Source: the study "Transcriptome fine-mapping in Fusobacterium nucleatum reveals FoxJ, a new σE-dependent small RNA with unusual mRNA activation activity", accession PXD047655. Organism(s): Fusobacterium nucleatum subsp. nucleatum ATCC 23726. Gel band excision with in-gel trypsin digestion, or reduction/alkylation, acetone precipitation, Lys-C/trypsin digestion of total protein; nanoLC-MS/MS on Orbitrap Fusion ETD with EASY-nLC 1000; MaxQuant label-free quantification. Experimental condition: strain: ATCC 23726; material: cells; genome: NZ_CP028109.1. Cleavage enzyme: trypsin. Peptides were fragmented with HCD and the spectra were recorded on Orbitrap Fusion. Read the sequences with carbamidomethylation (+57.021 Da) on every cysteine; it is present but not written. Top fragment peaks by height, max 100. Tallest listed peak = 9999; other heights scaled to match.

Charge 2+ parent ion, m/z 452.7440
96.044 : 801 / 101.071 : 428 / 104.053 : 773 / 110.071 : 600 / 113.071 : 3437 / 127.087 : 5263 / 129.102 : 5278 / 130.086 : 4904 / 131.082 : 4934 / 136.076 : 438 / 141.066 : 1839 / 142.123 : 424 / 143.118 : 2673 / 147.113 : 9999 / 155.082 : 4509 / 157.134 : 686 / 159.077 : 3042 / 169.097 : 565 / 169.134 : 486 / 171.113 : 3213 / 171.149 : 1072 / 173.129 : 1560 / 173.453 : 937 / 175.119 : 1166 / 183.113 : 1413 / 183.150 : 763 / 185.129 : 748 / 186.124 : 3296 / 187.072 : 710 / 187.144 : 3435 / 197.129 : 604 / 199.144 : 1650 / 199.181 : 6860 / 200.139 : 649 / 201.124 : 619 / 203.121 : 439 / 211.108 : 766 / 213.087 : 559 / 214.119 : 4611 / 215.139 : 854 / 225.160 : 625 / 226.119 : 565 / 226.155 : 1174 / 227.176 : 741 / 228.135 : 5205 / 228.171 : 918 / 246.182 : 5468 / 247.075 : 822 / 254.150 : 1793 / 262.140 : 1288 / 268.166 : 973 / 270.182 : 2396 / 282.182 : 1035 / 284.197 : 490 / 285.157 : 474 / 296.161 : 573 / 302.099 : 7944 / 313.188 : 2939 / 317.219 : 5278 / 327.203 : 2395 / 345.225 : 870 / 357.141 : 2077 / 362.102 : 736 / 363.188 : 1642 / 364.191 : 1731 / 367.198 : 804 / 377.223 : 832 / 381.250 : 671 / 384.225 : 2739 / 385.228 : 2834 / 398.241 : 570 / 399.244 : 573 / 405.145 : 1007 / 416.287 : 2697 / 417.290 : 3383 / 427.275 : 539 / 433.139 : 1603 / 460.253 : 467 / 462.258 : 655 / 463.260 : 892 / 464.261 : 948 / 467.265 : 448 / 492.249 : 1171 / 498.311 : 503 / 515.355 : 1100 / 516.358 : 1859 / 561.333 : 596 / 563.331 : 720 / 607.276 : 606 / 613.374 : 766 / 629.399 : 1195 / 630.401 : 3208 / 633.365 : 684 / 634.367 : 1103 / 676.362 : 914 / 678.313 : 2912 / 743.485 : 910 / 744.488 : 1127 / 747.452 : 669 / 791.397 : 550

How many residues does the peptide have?
8 residues long.

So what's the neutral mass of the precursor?
(m/z − 1.00728) × 2 = 903.473 Da.

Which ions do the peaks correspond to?
y1 147.113, a2 199.181, y2 246.182, y1-H2O 129.102, y1-NH3 130.086, y6 678.313, y4 492.249, y2-H2O 228.171, y3 377.223, immonium M 104.053, b2 227.176, y5 607.276, y7 791.397

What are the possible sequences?
LIADDMVK - secure, 99%